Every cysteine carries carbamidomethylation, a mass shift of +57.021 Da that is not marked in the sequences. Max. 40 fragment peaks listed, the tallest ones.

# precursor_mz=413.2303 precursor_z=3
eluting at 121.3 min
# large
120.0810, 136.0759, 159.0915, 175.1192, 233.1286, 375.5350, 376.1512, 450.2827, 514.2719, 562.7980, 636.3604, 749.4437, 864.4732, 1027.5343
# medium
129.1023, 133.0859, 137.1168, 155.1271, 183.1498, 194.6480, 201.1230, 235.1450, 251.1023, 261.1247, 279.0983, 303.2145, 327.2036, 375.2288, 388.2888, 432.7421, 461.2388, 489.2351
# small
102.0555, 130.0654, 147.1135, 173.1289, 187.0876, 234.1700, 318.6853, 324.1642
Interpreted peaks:
ion	m/z
y6	864.4732
int PY-CO	233.1286
imm Y	136.0759
y4	636.3604
y3	450.2827
y7	1027.5343
int PYD	376.1512
y8³⁺	375.5350
y5	749.4437
y7²⁺	514.2719
y1	175.1192
y8²⁺	562.7980
imm F	120.0810
imm W	159.0915
y5²⁺	375.2288
int YD	279.0983
y2	303.2145
y6²⁺	432.7421
int PY	261.1247
b4	489.2351
a2	183.1498
a4	461.2388
int YD-CO	251.1023
y4²⁺	318.6853
Top hit: LPYDLWFKR [99%]
Mods: none; Chemical formula: C62H88N14O13; Theoretical neutral mass: 1236.6655 Da; Protein's organism: Homo sapiens; Measured neutral mass: 1236.669 Da; Order taken from the database: none

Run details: Source species: Homo sapiens. The enzyme used for digestion was trypsin. Peptides were fragmented with HCD.